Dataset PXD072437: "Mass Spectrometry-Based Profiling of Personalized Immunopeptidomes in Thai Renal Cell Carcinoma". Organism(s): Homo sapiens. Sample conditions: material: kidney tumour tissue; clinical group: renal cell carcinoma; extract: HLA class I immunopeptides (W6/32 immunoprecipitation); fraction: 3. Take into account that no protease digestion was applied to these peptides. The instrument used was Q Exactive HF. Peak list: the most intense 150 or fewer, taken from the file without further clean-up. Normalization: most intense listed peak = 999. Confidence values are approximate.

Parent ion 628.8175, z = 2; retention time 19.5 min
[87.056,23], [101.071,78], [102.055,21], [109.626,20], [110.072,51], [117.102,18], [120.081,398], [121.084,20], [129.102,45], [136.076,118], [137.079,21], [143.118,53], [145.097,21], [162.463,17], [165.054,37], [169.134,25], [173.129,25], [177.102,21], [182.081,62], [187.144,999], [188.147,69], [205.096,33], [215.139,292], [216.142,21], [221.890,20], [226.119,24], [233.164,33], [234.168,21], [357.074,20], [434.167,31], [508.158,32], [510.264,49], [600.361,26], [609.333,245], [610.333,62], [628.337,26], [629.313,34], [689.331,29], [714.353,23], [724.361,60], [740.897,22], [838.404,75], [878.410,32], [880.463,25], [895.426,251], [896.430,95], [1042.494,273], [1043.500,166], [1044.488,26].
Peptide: TLFGNDVRTAY (confidence 99%)
Modified residues: none
Theoretical neutral mass: 1255.6197 Da
Precursor error: +0.6 ppm
Explained intensity: 81%
Bond coverage: 7 of 10
Protein match: Cadherin EGF LAG seven-pass G-type receptor 1 (CELSR1, Q9NYQ6)
Species: Homo sapiens
Peaks accounted for: 87.056 imm. N, 120.081 imm. F, 121.084 imm. F M+1, 136.076 imm. Y, 137.079 imm. Y M+1, 177.102 internal FG-CO, 182.081 y1, 187.144 a2, 188.147 a2 M+1, 205.096 internal FG, 215.139 b2, 216.142 b2 M+1, 434.167 internal FGND, 510.264 y4, 609.333 y5, 610.333 y5 M+1, 724.361 y6, 838.404 y7, 895.426 y8, 896.430 y8 M+1, 1042.494 y9, 1043.500 y9 M+1